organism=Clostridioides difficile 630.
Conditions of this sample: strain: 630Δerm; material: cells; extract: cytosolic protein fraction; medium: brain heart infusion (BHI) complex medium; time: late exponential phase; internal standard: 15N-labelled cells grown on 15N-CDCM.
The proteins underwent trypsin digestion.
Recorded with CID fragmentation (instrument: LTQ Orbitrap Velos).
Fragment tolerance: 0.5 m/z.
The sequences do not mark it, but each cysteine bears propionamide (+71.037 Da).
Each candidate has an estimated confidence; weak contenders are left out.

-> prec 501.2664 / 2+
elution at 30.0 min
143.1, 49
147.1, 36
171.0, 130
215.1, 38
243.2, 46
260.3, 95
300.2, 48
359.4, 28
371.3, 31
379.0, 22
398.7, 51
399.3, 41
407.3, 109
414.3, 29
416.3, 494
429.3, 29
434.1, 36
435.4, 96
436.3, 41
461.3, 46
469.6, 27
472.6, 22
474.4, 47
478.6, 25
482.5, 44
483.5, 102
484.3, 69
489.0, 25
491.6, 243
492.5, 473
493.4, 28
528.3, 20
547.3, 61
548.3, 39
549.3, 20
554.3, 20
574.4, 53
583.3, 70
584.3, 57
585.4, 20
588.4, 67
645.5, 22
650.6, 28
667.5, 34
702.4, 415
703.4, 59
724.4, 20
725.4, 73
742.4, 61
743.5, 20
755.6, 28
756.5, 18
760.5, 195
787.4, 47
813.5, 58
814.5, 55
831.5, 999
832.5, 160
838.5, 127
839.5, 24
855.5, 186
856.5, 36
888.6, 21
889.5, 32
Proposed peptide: GIENNDVIK (prob. 0.99)
Elemental formula: C42H72N12O16 | Calculated mass: 1000.5189 Da | Matched intensity: 67% | Bonds covered: 7 of 8 | Source protein: Anaerobic ribonucleoside triphosphate reductase (nrdD, Q18CJ6) | Position in protein: 266-274
Assignments: a2 143.1; y1 147.1; b2 171.0; y2 260.3; b3 300.2; y3 359.4; y7-H2O 2+ 407.3; b4 414.3; y7 2+ 416.3; y4 474.4; prec-H2O 2+ 492.5; b5 528.3; y5 588.4; y6 702.4; y6 isotope 703.4; b7-H2O 724.4; b7-NH3 725.4; b7 742.4; b7 isotope 743.5; y7-H2O 813.5; y7 831.5; y7 isotope 832.5; b8-NH3 838.5; b8-NH3 isotope 839.5; b8 855.5; b8 isotope 856.5